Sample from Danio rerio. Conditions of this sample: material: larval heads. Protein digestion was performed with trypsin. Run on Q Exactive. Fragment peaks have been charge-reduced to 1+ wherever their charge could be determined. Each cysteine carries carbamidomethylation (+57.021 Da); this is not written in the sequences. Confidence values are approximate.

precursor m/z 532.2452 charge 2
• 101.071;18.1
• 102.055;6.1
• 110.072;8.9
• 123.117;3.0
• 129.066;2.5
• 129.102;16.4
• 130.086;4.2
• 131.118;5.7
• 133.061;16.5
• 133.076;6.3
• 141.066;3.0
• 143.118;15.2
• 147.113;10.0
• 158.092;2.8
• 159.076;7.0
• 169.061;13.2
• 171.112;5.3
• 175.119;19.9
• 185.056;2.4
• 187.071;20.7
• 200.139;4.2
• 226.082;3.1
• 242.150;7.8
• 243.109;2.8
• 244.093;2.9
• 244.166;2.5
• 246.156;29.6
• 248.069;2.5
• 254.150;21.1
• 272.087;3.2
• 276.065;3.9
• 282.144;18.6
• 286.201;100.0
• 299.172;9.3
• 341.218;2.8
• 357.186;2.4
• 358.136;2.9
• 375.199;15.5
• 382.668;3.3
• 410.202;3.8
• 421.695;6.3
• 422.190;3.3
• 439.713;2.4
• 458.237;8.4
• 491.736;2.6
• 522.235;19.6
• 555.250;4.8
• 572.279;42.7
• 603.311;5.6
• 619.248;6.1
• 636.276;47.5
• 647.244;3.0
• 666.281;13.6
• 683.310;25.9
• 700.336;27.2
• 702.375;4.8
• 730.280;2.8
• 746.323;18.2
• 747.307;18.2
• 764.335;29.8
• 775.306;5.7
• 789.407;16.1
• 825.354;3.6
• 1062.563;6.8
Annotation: 636.28 is y5+, 572.28 is y5-CH4SO+, 764.34 is y6+, 246.16 is y2+, 700.34 is y6-CH4SO+, 187.07 is b2+, 175.12 is y1+, 522.24 is y4+, 282.14 is b3-H2O+, 746.32 is y6-H2O+, 747.31 is y6-NH3+, 101.07 is imm. Q, 375.20 is y3+, 169.06 is b2-H2O+, 299.17 is internal-GLQ, 458.24 is y4-CH4SO+, 159.08 is a2+, 619.25 is y5-NH3+, 102.06 is a1+, 410.20 is b4-H2O+, 382.67 is y6++, 158.09 is y1-NH3+, 357.19 is y3-H2O+
Best hit: EGLQNM(ox)EAR - 0.99
Chemical formula: C41H70N14O17S
Theoretical neutral mass: 1062.4764 Da
Share of listed intensity explained: 51%
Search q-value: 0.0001
Precursor neutral mass: 1062.476 Da
Residues the ladder does not order: E1-G2